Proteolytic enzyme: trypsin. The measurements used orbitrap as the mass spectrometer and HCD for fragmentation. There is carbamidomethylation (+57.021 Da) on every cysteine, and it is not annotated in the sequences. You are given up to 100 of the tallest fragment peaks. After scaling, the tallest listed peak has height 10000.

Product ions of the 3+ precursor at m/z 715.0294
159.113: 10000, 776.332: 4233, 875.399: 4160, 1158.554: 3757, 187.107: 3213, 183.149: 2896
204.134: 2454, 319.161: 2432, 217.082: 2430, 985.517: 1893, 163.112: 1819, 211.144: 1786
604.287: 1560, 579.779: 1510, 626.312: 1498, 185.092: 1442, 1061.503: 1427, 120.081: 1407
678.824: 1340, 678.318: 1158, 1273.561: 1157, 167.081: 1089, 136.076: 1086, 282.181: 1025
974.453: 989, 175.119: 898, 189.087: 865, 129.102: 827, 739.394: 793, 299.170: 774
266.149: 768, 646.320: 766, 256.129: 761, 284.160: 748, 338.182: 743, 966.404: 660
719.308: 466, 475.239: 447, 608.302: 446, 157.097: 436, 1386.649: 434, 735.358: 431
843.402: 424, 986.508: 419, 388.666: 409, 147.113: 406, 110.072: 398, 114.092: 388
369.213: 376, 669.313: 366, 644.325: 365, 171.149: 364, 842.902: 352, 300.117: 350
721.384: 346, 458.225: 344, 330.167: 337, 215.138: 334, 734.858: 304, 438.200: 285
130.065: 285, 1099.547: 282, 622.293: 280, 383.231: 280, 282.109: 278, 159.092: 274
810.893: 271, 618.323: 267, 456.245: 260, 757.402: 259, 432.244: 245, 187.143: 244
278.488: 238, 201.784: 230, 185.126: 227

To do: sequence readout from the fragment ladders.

Given a precursor m/z of 715.0294 and a charge of 3+, the neutral mass equals 2142.066 Da.

From a start of water plus a proton (19.018), the y ions read from the C-terminal end:
y1 175.119: +156.101 = R
y2 338.182: +163.063 = Y
y3 475.239: +137.057 = H
y4 604.287: +129.048 = E
y5 719.308: +115.021 = D
y6 776.332: +57.024 = G
y7 875.399: +99.067 = V
y9 1061.503: +186.104 = a mass that would fit S + V
y10 1158.554: +97.051 = P
y11 1273.561: +115.007 = D
y12 1386.649: +113.088 = L/I
The last y ion falls 756.42 short of MH+, which corresponds to an unread stretch

b fragments, read from the N-terminus, starting with one proton (1.007):
b2 211.144: +210.137 = a mass that would fit L/I + P
b3 282.181: +71.037 = A
b4 369.213: +87.032 = S
b5 456.245: +87.032 = S
b7 644.325: +188.080 = a mass that would fit G + M, or S + T
b8 757.402: +113.077 = L/I
b10 985.517: +228.115 = a mass that would fit D + L/I, or E + V

The steps fix <210.137>ASS<188.080>LLDP<186.104>VGDEHYR, where a mass stands for residues that they leave open. I and L are not distinguished.

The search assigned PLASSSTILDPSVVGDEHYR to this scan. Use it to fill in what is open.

210.137 = PL (calculated 210.137)
188.080 = ST (calculated 188.080)
186.104 = SV (calculated 186.100)
Calculated mass 2142.059 Da; observed 2142.066 Da.

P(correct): 99%
Peak assignments:
110.072  immonium H
129.102  int. VG-CO
136.076  immonium Y
157.097  int. VG
159.113  int. SV-CO
167.081  int. PS-H2O
175.119  y1
183.149  a2
185.092  int. PS
185.126  int. LA
187.107  int. SV
187.143  int. TI-CO
189.087  int. ST
211.144  b2
215.138  int. TI
266.149  int. PSV-H2O
282.109  int. DPS-H2O
282.181  b3
284.160  int. PSV
300.117  int. DPS
338.182  y2
369.213  b4
383.231  int. PSVV
388.666  y6^2+
438.200  y7^2+
456.245  b5
475.239  y3
579.779  y10^2+
604.287  y4
626.312  b7-H2O
644.325  b7
719.308  y5
739.394  b8-H2O
757.402  b8
776.332  y6
875.399  y7
985.517  b10
1061.503  y9
1158.554  y10
1273.561  y11
1386.649  y12